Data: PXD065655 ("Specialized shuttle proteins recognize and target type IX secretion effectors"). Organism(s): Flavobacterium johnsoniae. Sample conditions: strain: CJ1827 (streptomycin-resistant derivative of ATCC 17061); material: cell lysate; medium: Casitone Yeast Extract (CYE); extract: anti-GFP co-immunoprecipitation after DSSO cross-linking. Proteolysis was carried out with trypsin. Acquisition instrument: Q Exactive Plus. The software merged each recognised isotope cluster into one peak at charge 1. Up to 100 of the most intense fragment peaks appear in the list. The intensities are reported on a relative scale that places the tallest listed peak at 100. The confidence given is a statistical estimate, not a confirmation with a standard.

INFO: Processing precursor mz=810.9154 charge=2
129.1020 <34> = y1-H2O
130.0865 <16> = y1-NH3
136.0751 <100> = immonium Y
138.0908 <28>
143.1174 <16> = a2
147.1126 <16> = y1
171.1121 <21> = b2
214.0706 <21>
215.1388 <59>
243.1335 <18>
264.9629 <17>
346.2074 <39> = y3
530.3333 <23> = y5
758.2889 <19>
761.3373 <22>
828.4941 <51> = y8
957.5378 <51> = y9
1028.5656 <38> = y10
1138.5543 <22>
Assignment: GLGSDYAEANIALAQK (highly likely)
Modified residues: none; Elemental formula: C70H113N19O25; Theoretical neutral mass: 1619.8155 Da; Share of listed intensity explained: 66%; Cleavages seen: 7 of 15; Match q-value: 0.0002; Protein match: SusC-like TonB-dependent receptor (Fjoh_3337, A5FEL8); Position in protein: 896-911; Order not fixed by the main ion series: G1-L2, G3-Y6, A9-I11, A12-L13, A14-Q15